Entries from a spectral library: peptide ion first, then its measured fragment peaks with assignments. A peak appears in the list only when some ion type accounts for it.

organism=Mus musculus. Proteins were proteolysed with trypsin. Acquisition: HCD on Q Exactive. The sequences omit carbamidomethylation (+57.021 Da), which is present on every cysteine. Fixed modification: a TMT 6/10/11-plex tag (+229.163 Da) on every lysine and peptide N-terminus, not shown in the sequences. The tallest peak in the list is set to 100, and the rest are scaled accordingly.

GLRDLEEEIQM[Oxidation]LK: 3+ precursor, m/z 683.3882
101.071 10 immonium Q
102.056 15 immonium E
230.170 76 whole tag
278.692 10 b3++
336.206 54 b4++
376.276 100 y1+
457.269 30 b6++
489.360 64 y2+
521.791 43 b7++
572.397 79 y3-CH4SO+
586.312 93 b8++
642.854 25 b9++
654.378 34 b4-NH3+
662.054 46 prec-CH4SO+++
662.388 66 prec-CH4SO+++ isotope
671.402 10 b4+
700.456 25 y4-CH4SO+
706.883 36 b10++
707.385 42 b10++ isotope
767.462 14 b5-NH3+
813.540 10 y5-CH4SO+
896.506 14 b6-NH3+
913.525 10 b6+
1042.574 11 b7+
1143.623 11 a8+
1171.619 26 b8+
Confidence: 99%

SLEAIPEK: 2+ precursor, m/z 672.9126
230.171 77 whole tag
243.133 3 internal LE
289.207 9 a1+
314.171 3 internal LEA
317.203 29 b1+
376.276 50 y1+
402.292 11 a2+
412.276 3 b2-H2O+
430.287 15 b2+
505.319 7 y2+
531.335 9 a3+
559.330 52 b3+
584.361 3 y3-H2O+
602.372 100 y3+
612.356 2 b4-H2O+
630.367 73 b4+
663.906 2 prec-H2O++
715.457 16 y4+
743.451 33 b5+
786.493 5 y5+
915.537 4 y6+
Confidence: 99%